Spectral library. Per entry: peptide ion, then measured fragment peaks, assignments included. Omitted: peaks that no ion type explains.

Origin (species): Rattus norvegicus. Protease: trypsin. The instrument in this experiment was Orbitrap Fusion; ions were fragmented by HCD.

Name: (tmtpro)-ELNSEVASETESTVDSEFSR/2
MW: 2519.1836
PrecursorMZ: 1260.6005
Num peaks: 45
120.0807 3 immonium F
175.1188 16 y1
217.0820 3 internal-SE
235.1076 3 internal-FS
245.1242 5 y2-NH3
262.1508 6 y2
305.2141 13 whole tag
392.1926 6 y3-NH3
406.2617 17 a1
409.2193 19 y3
434.2568 77 b1
519.3461 9 a2
538.2621 3 y4
547.3411 23 b2
607.2835 5 y5-H2O
608.2663 2 y5-NH3
625.2936 100 y5
633.3884 3 a3
661.3834 24 b3
720.4209 6 a4
730.4055 4 b4-H2O
740.3201 8 y6
748.4160 15 b4
839.3890 4 y7
849.4647 8 a5
859.4497 3 b5-H2O
877.4584 38 b5
940.4388 5 y8
948.5312 5 a6
959.4994 3 b6-NH3
976.5259 26 b6
1027.4675 13 y9
1047.5630 14 b7
1134.5941 3 b8
1156.5134 5 y10
1245.6252 3 b9-H2O
1252.0936 21 p-NH3²⁺
1257.5575 10 y11
1263.6399 4 b9
1386.5989 4 y12
1473.6353 7 y13
1474.6359 10 y13 isotope
1544.6681 8 y14
1643.7361 3 y15
1859.8104 3 y17
Confidence: 0.99

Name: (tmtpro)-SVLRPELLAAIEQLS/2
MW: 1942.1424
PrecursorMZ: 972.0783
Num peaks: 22
219.1339 12 y2
329.1820 17 y3-H2O
340.1866 8 internal-PEL
353.1820 9 internal-IEQ-H2O
371.1927 13 internal-IEQ
392.2466 19 b1
491.3151 12 b2
604.3992 8 b3
606.8857 17 b8²⁺
607.3869 24 b8²⁺ isotope
642.4041 42 b9²⁺
677.9226 100 b10²⁺
734.4655 43 b11²⁺
743.4736 17 b4-NH3
760.5001 9 b4
798.9866 53 b12²⁺
863.0157 25 b13²⁺
1283.8031 11 b9
1326.8416 14 a10
1327.8469 19 a10 isotope
1354.8376 19 b10
1596.9645 8 b12
Confidence: 0.99

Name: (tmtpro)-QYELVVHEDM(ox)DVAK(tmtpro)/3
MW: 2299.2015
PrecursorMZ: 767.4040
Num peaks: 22
136.0758 8 immonium Y
237.1347 7 internal-VH
239.1138 7 internal-HE-CO
267.1087 12 internal-HE
305.2146 29 whole tag
366.1768 7 internal-VHE
433.2730 25 b1
451.3199 100 y1
522.3569 37 y2
587.3332 8 b7²⁺
596.3363 11 b2
621.4252 22 y3
709.3669 10 b9²⁺
725.3787 54 b3
736.4520 10 y4
819.4883 9 y5-CH4SO
838.4626 59 b4
934.5158 14 y6-CH4SO
937.5308 57 b5
1036.5985 45 b6
1063.5586 9 y7-CH4SO
1200.6180 10 y8-CH4SO
Confidence: 0.90